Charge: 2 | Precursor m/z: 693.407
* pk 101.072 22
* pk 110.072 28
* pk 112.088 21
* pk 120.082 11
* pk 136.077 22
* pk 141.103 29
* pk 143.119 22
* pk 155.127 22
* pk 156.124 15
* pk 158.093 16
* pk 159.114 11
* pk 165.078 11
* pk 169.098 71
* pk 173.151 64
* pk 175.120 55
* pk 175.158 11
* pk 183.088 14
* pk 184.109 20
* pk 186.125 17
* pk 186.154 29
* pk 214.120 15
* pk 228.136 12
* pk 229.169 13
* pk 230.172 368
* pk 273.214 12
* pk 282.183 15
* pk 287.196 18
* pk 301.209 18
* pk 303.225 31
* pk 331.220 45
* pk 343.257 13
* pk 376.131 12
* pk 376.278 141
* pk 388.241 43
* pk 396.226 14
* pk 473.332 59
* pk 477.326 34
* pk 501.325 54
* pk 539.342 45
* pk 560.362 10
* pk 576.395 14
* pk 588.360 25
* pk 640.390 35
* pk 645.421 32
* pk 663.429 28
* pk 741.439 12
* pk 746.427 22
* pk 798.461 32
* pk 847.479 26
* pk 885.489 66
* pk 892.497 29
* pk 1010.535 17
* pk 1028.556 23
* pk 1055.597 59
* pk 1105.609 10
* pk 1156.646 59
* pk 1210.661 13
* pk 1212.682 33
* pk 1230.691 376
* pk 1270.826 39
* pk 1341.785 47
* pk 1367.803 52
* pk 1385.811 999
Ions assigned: 376.278 y1 +K(+229.16); 539.342 y2 +Y; 640.390 y3 +T; 741.439 y4 +T; 798.461 y5 +G; 885.489 y6 +S; 1055.597 y8 +GL; 331.220 b1 +(+229.16)-T; 388.241 b2 +G; 501.325 b3 +L; 588.360 b4 +S; 746.427 b6 +GT; 847.479 b7 +T; 1010.535 b8 +Y; 303.225 a1; 473.332 a3; 560.362 a4; 1385.811 prec; 136.077 immonium Y; 230.172 tag ion
First choice: (+229.16)-TGLSGTTYK(+229.16) [almost certain]
Theoretical neutral mass: 1384.7968 Da
Share of listed intensity explained: 60%
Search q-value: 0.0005

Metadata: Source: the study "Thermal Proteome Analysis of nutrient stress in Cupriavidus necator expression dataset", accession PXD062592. Organism of origin: Cupriavidus necator H16. Sample details: strain: H16; material: cells. The peptides result from digestion with trypsin. Analysis was carried out on Q Exactive. The software merged each recognised isotope cluster into one peak at charge 1.